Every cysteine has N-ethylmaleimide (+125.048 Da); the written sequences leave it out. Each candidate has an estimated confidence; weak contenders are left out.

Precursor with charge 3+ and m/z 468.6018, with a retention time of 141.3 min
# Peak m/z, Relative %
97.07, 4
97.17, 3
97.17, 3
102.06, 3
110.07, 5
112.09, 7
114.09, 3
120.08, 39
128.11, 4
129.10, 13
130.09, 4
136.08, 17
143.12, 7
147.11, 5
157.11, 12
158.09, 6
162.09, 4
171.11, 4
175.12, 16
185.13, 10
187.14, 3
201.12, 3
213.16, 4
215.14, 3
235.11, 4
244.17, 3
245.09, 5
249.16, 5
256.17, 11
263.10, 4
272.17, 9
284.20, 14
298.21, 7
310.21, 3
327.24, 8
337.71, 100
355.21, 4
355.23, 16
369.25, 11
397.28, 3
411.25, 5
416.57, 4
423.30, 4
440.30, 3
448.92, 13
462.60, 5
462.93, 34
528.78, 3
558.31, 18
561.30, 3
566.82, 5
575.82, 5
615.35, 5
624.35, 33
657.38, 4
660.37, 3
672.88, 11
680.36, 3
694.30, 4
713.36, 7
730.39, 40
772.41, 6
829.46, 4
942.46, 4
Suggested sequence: RPTIFDVFRPR (0.99)
Formula: C65H102N20O15; Precursor mass error: +0.2 ppm; Matched intensity: 61%; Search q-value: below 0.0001; From protein: LD22662p (SNF4Agamma, Q9VDD2); Residues: 680-690; Protein's organism: Drosophila melanogaster; Neutral mass: 1402.784 Da; Residues the ladder does not order: I4-D6, F8-R9
Peak annotations: 112.09 imm(R-NH3) | 120.08 imm(F) | 157.11 y1-H2O | 158.09 y1-NH3 | 175.12 y1 | 187.14 int TI-CO | 215.14 int TI | 235.11 int FD-CO | 263.10 int FD | 272.17 y2 | 337.71 y5++ | 355.21 b3 | 411.25 y3-NH3 | 416.57 y10+++ | 462.60 precursor-H2O+++ | 462.93 precursor-NH3+++ | 558.31 y4-NH3 | 566.82 b9++ | 575.82 y9++ | 624.35 y10++ | 657.38 y5-NH3 | 713.36 b6-NH3 | 730.39 b6 | 772.41 y6-NH3 | 829.46 b7

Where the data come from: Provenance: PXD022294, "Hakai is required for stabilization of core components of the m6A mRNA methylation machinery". organism=Drosophila melanogaster. Experimental condition: strain: S2R+; material: cells; genotype: control knockdown (lacZ dsRNA). Protease: trypsin. Fragmentation was carried out by HCD, with Q Exactive Plus as the instrument.